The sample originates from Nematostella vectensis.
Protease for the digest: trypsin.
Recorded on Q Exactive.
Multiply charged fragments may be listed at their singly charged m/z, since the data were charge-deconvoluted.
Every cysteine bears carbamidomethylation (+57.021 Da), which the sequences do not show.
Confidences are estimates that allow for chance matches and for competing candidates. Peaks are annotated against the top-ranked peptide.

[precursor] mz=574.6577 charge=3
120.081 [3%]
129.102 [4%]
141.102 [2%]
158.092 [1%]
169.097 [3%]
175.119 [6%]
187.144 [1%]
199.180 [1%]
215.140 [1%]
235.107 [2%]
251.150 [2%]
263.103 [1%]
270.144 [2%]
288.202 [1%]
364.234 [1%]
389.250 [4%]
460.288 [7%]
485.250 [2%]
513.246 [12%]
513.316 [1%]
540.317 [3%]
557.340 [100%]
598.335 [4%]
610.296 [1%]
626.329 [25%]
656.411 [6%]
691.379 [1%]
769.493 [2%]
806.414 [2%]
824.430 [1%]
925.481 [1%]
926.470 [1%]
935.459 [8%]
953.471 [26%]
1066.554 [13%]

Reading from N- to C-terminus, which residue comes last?
Arginine (R).

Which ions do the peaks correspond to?
175.12 y1 +R, 288.20 y2 +L, 389.25 y3 +T, 460.29 y4 +A, 557.34 y5 +P, 656.41 y6 +V, 769.49 y7 +I, 263.10 b2 +DF, 513.25 b4 +LH, 626.33 b5 +L, 824.43 b7 +PT, 953.47 b8 +E, 1066.55 b9 +I, 158.09 y1-NH3, 540.32 y5-NH3, 806.41 b7-H2O, 935.46 b8-H2O, 235.11 a2, 485.25 a4, 598.34 a5, 925.48 a8, 141.10 int(PA-CO), 169.10 int(PA), 187.14 int(TL-CO), 215.14 int(TL), 251.15 int(LH), 270.14 int(PAT), 364.23 int(LHL), 120.08 F immonium

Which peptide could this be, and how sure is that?
DFLHLPTEIVPATLR
ID confidence: 0.99
Lower-ranked matches: none

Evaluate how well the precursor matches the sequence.
0.0 ppm, based on a calculated m/z of 574.6577.

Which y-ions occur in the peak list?
y1, y2, y3, y4, y5, y6 and y7.

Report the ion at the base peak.
The signal at m/z 557.340 corresponds to y5, namely the last 5 residues (PATLR), charge 1+.